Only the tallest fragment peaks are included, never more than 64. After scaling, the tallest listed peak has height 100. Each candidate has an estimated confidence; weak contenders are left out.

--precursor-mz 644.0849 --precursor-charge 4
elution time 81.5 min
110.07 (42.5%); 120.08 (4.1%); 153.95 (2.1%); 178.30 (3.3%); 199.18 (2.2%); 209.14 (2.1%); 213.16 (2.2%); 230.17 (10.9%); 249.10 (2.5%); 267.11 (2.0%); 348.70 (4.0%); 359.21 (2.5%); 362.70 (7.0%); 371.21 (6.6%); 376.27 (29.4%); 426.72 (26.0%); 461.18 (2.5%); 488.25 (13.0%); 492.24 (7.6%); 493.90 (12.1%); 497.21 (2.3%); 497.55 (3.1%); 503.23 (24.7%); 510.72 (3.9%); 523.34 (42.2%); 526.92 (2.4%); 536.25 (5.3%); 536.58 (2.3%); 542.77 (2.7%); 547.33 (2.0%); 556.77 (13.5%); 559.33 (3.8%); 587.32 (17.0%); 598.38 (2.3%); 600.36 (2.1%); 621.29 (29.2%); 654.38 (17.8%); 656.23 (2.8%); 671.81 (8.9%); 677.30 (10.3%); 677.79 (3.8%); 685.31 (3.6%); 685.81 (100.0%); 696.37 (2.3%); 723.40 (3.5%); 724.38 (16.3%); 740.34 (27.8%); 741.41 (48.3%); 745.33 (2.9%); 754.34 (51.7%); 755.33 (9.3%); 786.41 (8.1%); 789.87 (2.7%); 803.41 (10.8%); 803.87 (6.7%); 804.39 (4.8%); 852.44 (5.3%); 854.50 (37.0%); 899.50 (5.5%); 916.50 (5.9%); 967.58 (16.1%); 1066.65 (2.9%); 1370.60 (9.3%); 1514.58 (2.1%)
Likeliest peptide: [TMT6plex]-EEVHQMEEEHVILSMFK[TMT6plex]
Est. probability: 99%
Mods: a TMT 6/10/11-plex tag on the N-terminus and a TMT 6/10/11-plex tag on K17
Elemental formula: C108[13C]8H183N25[15N]2O34S2
Precursor mass error: +1.3 ppm
Intensity explained: 81%
Bonds covered: 16 of 16
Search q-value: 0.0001
Organism: Mus musculus
Order not shown by the fragments: none
Marked peaks: 110.07 (immonium H); 120.08 (immonium F); 213.16 (int VI); 230.17 (whole tag); 249.10 (int EH-H2O); 267.11 (int EH); 359.21 (b1); 362.70 (b4++); 371.21 (y4++); 376.27 (y1); 426.72 (b5++); 488.25 (b2); 492.24 (b6++); 503.23 (b10+++); 523.34 (y2); 536.25 (b11+++); 556.77 (b7++); 559.33 (a3); 587.32 (b3); 621.29 (b8++); 654.38 (y3); 677.30 (b9-NH3++); 685.81 (b9++); 723.40 (y4-H2O); 724.38 (b4); 741.41 (y4); 745.33 (b10-H2O++); 754.34 (b10++); 803.87 (b11++); 852.44 (b5); 854.50 (y5); 967.58 (y6); 1066.65 (y7); 1370.60 (b9)

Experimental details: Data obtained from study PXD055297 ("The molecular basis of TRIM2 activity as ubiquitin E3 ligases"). Species listed for the study: Homo sapiens and Mus musculus. The sample: method: TMT isobaric labelling, high pH reversed-phase fractionation, nanoLC-MS/MS DDA; fraction: fraction 11. Proteolysis was carried out with trypsin. How were the ions fragmented? By HCD.